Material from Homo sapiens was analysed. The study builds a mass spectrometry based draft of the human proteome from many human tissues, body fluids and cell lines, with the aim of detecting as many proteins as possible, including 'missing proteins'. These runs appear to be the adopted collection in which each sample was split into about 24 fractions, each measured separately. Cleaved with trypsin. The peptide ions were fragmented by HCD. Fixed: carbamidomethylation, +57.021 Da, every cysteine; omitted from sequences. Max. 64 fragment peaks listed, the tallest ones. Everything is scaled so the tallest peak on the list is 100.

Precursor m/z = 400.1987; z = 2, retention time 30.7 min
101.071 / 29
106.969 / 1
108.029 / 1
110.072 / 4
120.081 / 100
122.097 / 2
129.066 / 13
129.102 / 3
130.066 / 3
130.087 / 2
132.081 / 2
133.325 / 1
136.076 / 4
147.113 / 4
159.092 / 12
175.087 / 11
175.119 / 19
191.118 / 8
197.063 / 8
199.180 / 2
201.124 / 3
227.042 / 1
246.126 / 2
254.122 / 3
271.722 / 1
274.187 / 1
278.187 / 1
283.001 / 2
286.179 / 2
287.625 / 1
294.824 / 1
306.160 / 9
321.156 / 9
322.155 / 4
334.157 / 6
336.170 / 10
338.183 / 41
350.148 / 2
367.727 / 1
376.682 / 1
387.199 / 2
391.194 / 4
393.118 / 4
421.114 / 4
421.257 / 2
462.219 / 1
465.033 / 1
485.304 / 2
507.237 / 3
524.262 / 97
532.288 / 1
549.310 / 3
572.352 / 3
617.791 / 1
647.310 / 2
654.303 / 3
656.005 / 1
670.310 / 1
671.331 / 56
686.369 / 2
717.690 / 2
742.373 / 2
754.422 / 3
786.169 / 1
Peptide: GAFWYR
Confidence: confident
Modifications: none | Error: +1.9 ppm | Matched intensity: 79% | Bonds covered: 5 of 5 | From protein: Tenascin (TNC, P24821) | Protein's organism: Homo sapiens | Order not shown by the fragments: none
Peaks accounted for:
101.071 → a2
120.081 → F immonium
129.066 → b2
136.076 → Y immonium
159.092 → W immonium
175.119 → y1
306.160 → int. FW-CO
321.156 → y2-NH3
322.155 → int. WY-CO
334.157 → int. FW
336.170 → y4++
338.183 → y2
350.148 → int. WY
391.194 → prec-H2O++
462.219 → b4
507.237 → y3-NH3
524.262 → y3
654.303 → y4-NH3
671.331 → y4
742.373 → y5